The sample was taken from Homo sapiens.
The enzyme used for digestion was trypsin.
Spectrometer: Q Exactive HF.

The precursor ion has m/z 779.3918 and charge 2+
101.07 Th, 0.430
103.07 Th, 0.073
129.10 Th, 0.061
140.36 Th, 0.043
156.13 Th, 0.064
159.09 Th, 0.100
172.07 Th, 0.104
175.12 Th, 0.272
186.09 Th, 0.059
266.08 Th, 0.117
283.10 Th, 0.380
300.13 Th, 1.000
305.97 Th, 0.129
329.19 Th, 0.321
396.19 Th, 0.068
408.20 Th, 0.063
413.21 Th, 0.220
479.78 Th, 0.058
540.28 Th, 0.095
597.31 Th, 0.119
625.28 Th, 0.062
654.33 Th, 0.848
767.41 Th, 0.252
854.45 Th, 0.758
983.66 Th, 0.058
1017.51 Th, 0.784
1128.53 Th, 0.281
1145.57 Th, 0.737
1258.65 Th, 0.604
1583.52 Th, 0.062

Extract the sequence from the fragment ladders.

Neutral precursor mass: 1556.769 Da, from m/z 779.3918 at charge 2+.

y series | from C-terminus | start H2O + H+ (19.018):
y1 175.12: +156.10 = R
y3 329.19: +154.07 = a gap that fits G + P (order open)
y5 540.28: +211.09 = a gap that fits N + P (order open)
y6 597.31: +57.03 = G
y7 654.33: +57.02 = G
y8 767.41: +113.08 = L/I
y9 854.45: +87.04 = S
y10 1017.51: +163.06 = Y
y11 1145.57: +128.06 = Q
y12 1258.65: +113.08 = L/I
Delta (MH+ - last y): 299.13 = unidentified residues

Reading from the N-terminal end, the b series starts at a proton (1.007):
b2 172.07: +171.06 = a gap that fits G + N (order open)
b3 300.13: +128.06 = Q
b4 413.21: +113.08 = L/I

The steps fix [171.06 Da]QLQYSLGG[211.09 Da][154.07 Da]R, where a mass stands for residues that they leave open. L is written for L/I.

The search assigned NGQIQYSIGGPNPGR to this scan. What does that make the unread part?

NG weighs 171.064, for the gap of 171.06.
PN weighs 211.096, for the gap of 211.09.
PG weighs 154.074, for the gap of 154.07.
Its calculated mass is 1556.770 Da, and the precursor gives 1556.769.

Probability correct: 0.99
What each peak is:
300.13 b3
654.33 y7
1017.51 y10
854.45 y9
1145.57 y11
1258.65 y12
101.07 imm. Q
283.10 b3-NH3
329.19 y3
1128.53 y11-NH3
175.12 y1
767.41 y8
413.21 b4
597.31 y6
172.07 b2
540.28 y5
396.19 b4-NH3
186.09 int(GQ)